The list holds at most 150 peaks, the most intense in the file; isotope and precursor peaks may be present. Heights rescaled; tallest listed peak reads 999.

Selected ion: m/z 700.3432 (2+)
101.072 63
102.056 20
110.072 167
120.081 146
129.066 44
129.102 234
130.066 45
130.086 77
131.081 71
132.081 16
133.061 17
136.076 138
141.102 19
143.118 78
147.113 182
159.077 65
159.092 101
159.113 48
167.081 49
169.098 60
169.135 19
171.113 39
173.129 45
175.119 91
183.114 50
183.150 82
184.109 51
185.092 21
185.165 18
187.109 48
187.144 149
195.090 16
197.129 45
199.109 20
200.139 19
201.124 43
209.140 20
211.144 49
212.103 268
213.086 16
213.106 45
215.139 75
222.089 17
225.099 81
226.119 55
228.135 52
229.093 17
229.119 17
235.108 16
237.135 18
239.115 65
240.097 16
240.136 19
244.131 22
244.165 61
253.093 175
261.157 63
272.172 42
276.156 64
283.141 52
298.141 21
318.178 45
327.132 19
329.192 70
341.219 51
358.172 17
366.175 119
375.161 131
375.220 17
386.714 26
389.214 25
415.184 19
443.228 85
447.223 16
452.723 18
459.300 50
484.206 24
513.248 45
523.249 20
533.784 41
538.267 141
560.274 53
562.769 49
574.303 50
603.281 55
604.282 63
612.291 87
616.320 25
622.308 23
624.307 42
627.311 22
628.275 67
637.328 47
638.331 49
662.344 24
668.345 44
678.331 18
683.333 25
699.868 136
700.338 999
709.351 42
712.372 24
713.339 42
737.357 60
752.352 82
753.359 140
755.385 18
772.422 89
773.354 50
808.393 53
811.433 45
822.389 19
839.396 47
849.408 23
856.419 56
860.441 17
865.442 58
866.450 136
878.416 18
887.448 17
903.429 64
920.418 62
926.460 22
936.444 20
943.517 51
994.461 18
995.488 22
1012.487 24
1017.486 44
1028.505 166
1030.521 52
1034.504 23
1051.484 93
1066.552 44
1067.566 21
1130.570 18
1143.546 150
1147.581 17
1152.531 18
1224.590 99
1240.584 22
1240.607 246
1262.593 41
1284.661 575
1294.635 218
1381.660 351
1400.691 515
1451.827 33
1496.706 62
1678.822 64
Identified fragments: 110.07 (Imm-H), 120.08 (Imm-F), 159.09 (Imm-W), 175.12 (y1), 225.10 (a2), 253.09 (b2), 329.19 (y3), 366.18 (b3), 386.71 (y6 2+), 513.25 (b4), 574.30 (y9 2+), 604.28 (b10-H2O 2+), 628.28 (b5), 755.39 (y6-NH3), 772.42 (y6), 887.45 (y7), 1017.49 (y8-NH3), 1034.50 (y8), 1130.57 (y9-NH3), 1284.66 (y10)
Match: DHLFDWTRPGR
P(correct): 90%
Runners-up: none close
Modified residues: none
Elemental formula: C63H90N20O17
Calculated mass: 1398.6793 Da
Bonds covered: 7 of 10
From protein: Linoleate diol synthase (SMACR_09193, A0A8S9A3N1)
Location: 696-706
Species: Sordaria macrospora
Order not fixed by the main ion series: W6-R8, P9-G10

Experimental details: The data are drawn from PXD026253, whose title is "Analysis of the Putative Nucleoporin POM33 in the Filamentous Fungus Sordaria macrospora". The sample was prepared from Sordaria macrospora. Recorded for this sample: material: mycelium; medium: biomalt maize medium (BMM), liquid; time: 3 days growth; extract: anti-TagRFP-T pulldown, in-gel tryptic digest. The proteins underwent trypsin digestion. Mass spectrometer used: Q Exactive HF. The software merged each recognised isotope cluster into one peak at charge 1.